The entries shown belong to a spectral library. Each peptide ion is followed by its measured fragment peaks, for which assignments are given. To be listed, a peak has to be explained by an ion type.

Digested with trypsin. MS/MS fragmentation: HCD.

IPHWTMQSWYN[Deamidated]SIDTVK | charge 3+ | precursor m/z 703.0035
147.113 (142) y1
159.092 (999) Imm-W
173.129 (194) int(SI-CO)
199.072 (53) int(DT-H2O)
201.124 (104) int(SI)
207.124 (50) int(PH-CO)
217.082 (69) int(DT)
229.118 (48) int(ID)
235.119 (344) int(PH)
246.124 (91) int(SW-CO)
246.181 (69) y2
251.103 (48) int(YN[Deamidated]-CO)
274.119 (91) int(SW)
279.098 (82) int(YN[Deamidated])
296.151 (76) int(HW-CO)
298.140 (82) int(N[Deamidated]SI-H2O)
316.150 (58) int(N[Deamidated]SI)
324.146 (156) int(HW)
330.193 (95) b3-H2O
347.229 (110) y3
348.203 (90) b3
421.199 (43) int(PHW)
462.257 (101) y4
522.247 (41) int(PHWT)
575.341 (49) y5
662.373 (158) y6
766.371 (41) b6
777.400 (281) y7
781.346 (49) int(PHWTMQ)
894.431 (63) b7
940.465 (252) y8
963.452 (66) b8-H2O
981.464 (86) b8
Estimated probability: 98%